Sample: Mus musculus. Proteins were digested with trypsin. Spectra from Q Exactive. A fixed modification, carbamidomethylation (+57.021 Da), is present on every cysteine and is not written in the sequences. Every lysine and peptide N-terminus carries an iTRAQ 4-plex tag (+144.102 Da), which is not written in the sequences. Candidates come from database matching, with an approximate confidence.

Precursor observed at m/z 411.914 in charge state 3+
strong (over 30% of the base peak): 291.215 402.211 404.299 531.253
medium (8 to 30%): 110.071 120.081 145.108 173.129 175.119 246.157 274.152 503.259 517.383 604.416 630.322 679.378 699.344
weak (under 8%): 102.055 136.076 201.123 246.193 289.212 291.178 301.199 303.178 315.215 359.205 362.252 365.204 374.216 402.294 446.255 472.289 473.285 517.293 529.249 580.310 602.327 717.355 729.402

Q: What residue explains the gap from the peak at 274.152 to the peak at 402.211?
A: Difference 128.059, in line with glutamine (Q) (residue mass 128.059).

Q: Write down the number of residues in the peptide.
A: Peptide length = 8 residues.

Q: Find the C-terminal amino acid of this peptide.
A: Lysine [K].

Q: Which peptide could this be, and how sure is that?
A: {"EQEVSILK": "confident, 99%"}

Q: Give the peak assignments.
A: Imm-E 102.055, whole tag 145.108, int(SI-CO) 173.129, int(SI) 201.123, a1+ 246.157, b1+ 274.152, y1+ 291.215, a2+ 374.216, b2+ 402.211, y2+ 404.299, a3+ 503.259, y3+ 517.383, b3+ 531.253, a4+ 602.327, y4+ 604.416, b4+ 630.322, b5-H2O+ 699.344, b5+ 717.355

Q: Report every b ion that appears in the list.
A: b1, b2, b3, b4 and b5.

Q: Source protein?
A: Myosin-9 (Myh9, Q8VDD5), residues 1166 to 1173.

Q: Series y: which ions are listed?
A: y1, y2, y3 and y4.

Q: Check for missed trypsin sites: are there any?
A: Missed sites: 0.